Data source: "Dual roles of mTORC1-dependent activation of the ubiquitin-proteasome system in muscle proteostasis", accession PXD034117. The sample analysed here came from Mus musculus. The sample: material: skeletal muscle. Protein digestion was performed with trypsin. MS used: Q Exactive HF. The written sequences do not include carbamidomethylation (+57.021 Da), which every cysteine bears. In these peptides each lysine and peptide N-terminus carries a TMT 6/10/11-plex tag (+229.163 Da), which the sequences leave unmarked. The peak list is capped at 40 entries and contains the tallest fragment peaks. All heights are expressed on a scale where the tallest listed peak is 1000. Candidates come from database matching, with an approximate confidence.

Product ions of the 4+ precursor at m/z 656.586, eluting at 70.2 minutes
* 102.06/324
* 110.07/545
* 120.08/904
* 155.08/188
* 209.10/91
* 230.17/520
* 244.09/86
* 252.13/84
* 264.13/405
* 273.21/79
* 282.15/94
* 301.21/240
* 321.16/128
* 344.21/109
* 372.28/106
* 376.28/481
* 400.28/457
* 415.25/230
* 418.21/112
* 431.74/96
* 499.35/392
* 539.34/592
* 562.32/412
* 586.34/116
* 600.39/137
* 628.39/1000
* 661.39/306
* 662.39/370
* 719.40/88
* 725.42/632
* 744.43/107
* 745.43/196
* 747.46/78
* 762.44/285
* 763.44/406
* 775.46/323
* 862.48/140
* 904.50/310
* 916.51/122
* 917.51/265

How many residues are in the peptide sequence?
Residues: 18.

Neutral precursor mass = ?
That works out to 2622.315 Da: (m/z − 1.00728) × 4.

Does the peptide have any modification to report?
Nope.

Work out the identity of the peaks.
ion	m/z
y1	376.28
y2	539.34
y3	725.42
y4	862.48
y4++	431.74
b1	301.21
b2	400.28
b3	499.35
b4	628.39
b5	775.46
b6	904.50
a1	273.21
a2	372.28
a4	600.39
a5	747.46
internal AH	209.10
internal NE	244.09
immonium E	102.06
immonium H	110.07
immonium F	120.08
tag ion	230.17

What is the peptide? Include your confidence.
1. AVVEFEVNEDDVDAHWYK | near certain, 99%

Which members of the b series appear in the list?
b1, b2, b3, b4, b5 and b6.